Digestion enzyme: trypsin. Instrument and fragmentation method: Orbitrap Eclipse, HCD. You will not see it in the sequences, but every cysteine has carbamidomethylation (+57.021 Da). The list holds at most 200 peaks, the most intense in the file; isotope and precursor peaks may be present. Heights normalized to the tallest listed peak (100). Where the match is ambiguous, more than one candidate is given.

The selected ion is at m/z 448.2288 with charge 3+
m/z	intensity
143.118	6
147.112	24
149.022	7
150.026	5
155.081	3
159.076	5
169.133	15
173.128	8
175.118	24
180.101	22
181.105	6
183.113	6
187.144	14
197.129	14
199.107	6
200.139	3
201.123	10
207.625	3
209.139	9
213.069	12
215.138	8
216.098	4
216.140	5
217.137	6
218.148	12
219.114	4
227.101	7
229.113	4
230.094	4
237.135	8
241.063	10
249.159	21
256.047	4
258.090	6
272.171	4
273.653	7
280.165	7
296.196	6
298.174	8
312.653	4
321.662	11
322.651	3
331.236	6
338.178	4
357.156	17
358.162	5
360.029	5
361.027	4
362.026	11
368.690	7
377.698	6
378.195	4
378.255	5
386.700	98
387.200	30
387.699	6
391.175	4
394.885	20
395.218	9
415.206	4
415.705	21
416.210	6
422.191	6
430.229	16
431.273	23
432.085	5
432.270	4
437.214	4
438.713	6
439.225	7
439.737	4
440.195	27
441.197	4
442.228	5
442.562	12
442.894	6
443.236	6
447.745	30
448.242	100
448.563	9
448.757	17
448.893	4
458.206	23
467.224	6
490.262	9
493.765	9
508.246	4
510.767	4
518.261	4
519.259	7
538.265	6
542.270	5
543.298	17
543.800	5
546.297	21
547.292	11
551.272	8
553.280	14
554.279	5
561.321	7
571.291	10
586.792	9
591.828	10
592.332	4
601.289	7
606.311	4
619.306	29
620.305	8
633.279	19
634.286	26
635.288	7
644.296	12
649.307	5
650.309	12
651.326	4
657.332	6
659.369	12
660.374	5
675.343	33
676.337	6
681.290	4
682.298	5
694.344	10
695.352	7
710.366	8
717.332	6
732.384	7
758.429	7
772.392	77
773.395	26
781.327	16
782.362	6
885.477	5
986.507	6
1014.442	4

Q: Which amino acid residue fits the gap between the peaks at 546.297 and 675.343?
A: Subtraction gives 129.046, which matches the residue mass of glutamate (E) (129.043).

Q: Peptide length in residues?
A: 11 residues.

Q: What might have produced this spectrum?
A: CPVTIPEDQRK
Confidence: high, 99%

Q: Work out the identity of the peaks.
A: 147.112 (y_1), 207.625 (y_3-NH3++), 230.094 (a_2), 258.090 (b_2), 273.653 (y_4++), 280.165 (internal PVT-H2O), 298.174 (internal PVT), 338.178 (y_5++), 357.156 (b_3), 358.162 (b_3 iso1), 377.698 (y_6-H2O++), 378.195 (y_6-H2O++ iso1), 386.700 (y_6++), 387.200 (y_6++ iso1), 387.699 (y_6++ iso2), 394.885 (y_10+++), 395.218 (y_10+++ iso1), 431.273 (y_3), 440.195 (b_4-H2O), 441.197 (b_4-H2O iso1), 442.228 (precursor-H2O+++), 443.236 (y_7++), 458.206 (b_4), 493.765 (y_8++), 543.298 (y_9++), 543.800 (y_9++ iso1), 546.297 (y_4), 553.280 (b_5-H2O), 554.279 (b_5-H2O iso1), 571.291 (b_5), 591.828 (y_10++), 592.332 (y_10++ iso1), 657.332 (y_5-H2O), 675.343 (y_5), 772.392 (y_6), 773.395 (y_6 iso1), 885.477 (y_7)
Apparently also in the isolation window: FHHTFNTEIAK/3 at m/z 448.89, with 218.148 (y_2), 331.236 (y_3), 422.191 (b_3), 561.321 (y_5), 1014.442 (b_8)